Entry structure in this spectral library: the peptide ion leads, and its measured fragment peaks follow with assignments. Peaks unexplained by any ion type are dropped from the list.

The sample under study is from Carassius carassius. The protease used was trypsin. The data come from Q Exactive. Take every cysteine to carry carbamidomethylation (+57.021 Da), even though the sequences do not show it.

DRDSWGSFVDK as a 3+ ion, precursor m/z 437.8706
159.092:0.60 "immonium W"
246.124:0.06 "int. SW-28"
255.108:0.09 "b2-17"
262.140:0.50 "y2"
274.118:0.12 "int. SW"
292.127:0.08 "int. GSF"
317.662:0.06 "y6-18^2"
361.208:0.40 "y3"
387.162:0.13 "b3"
446.199:0.14 "a4"
456.184:0.09 "b4-18"
474.193:0.78 "b4"
508.276:0.36 "y4"
595.309:0.35 "y5"
634.316:0.29 "y6-18"
652.330:1.00 "y6"
717.297:0.43 "b6"
Reliability: 99%

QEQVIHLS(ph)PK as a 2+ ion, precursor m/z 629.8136
226.154:0.11 "y2-18"
230.114:0.08 "a2"
240.097:0.25 "b2-18"
241.082:0.26 "b2-17"
244.165:0.48 "y2"
258.108:0.29 "b2"
313.187:0.14 "y3-98"
368.156:0.24 "b3-18"
369.139:1.00 "b3-17"
386.168:0.28 "b3"
411.161:0.12 "y3"
426.270:0.36 "y4-98"
467.229:0.11 "b4-18"
468.209:0.37 "b4-17"
492.754:0.30 "y8-17^2"
563.330:0.55 "y5-98"
580.307:0.28 "b5-18"
580.824:0.11 "p-98^2"
621.307:0.25 "p-17^2"
661.302:0.52 "y5"
676.416:0.88 "y6-98"
718.348:0.31 "b6-17"
774.381:0.37 "y6"
775.474:0.39 "y7-98"
873.447:0.17 "y7"
903.540:0.39 "y8-98"
984.480:0.14 "y8-17"
Reliability: 99%